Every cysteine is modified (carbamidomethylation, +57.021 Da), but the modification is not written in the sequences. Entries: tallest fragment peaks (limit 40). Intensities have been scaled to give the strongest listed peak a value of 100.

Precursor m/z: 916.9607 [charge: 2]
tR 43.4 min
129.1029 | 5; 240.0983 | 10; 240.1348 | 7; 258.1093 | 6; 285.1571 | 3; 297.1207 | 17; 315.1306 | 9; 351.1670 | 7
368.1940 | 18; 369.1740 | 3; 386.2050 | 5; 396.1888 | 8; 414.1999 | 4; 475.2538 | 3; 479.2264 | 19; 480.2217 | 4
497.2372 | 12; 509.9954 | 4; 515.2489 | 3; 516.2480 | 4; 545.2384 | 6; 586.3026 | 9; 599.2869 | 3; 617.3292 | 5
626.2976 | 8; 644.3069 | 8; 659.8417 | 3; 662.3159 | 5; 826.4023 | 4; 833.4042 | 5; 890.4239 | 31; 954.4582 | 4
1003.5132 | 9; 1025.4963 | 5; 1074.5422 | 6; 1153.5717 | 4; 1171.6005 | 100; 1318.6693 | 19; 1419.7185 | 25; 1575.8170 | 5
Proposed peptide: EQGVTFPAIGSQ(+0.98)AAEQAK
How sure: strong
Close rivals: none found
PTMs: deamidation on Q12
Formula: C79H125N21O29
Monoisotopic mass: 1831.8952 Da
Matched intensity: 76%
Bond coverage: 11 of 17
Protein: Signal transducing adapter molecule 1 (STAM, Q92783)
Neutral mass: 1831.907 Da
Fragment ions: 129.10 [y1-H2O] | 240.10 [b2-H2O] | 258.11 [b2] | 285.16 [internal QGV] | 297.12 [b3-H2O] | 315.13 [b3] | 386.21 [a4] | 396.19 [b4-H2O] | 414.20 [b4] | 475.25 [y4] | 497.24 [b5-H2O] | 515.25 [b5] | 586.30 [y12^2+] | 617.33 [y6] | 644.31 [b6-H2O] | 659.84 [y13^2+] | 662.32 [b6] | 833.40 [y8] | 890.42 [y9] | 1003.51 [y10] | 1074.54 [y11] | 1171.60 [y12] | 1318.67 [y13] | 1419.72 [y14] | 1575.82 [y16]

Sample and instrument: Organism: Homo sapiens. The proteins were cleaved with trypsin. Fragmentation used: HCD.